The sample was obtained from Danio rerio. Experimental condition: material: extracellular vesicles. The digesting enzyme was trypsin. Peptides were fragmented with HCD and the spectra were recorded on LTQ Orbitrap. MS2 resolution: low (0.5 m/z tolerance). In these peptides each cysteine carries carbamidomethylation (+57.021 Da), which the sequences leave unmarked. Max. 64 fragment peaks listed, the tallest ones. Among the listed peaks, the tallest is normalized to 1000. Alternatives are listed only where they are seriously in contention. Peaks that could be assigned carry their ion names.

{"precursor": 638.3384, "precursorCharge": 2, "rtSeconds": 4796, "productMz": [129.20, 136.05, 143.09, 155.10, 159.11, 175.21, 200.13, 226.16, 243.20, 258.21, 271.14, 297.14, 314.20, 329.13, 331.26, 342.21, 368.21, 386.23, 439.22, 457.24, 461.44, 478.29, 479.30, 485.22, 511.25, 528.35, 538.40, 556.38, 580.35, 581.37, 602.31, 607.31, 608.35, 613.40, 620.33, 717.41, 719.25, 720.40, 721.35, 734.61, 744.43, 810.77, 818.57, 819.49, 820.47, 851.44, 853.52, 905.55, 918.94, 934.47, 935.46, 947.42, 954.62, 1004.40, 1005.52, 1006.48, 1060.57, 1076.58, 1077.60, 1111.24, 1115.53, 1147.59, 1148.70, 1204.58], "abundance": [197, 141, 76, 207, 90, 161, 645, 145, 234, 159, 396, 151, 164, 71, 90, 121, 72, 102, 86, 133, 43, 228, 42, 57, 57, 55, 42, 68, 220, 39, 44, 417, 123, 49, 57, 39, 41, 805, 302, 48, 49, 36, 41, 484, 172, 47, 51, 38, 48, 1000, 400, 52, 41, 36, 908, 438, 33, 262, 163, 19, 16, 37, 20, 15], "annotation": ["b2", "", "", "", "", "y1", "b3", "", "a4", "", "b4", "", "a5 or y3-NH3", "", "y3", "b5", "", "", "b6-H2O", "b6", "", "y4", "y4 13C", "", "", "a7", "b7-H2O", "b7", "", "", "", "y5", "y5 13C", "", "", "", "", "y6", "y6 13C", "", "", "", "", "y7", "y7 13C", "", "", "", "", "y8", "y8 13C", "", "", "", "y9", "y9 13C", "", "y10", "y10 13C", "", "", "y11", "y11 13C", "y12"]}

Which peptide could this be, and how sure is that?
  AGAAADVIEFGVR: 0.99

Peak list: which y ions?
y1, y3, y4, y5, y6, y7, y8, y9, y10, y11 and y12.

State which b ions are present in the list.
b2, b3, b4, b5, b6 and b7.

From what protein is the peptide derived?
Vitellogenin 1 (vtg1, Q1LWN2), residues 671 to 683; the same sequence is also encoded elsewhere (other genes: 3).

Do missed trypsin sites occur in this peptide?
Missed sites: 0.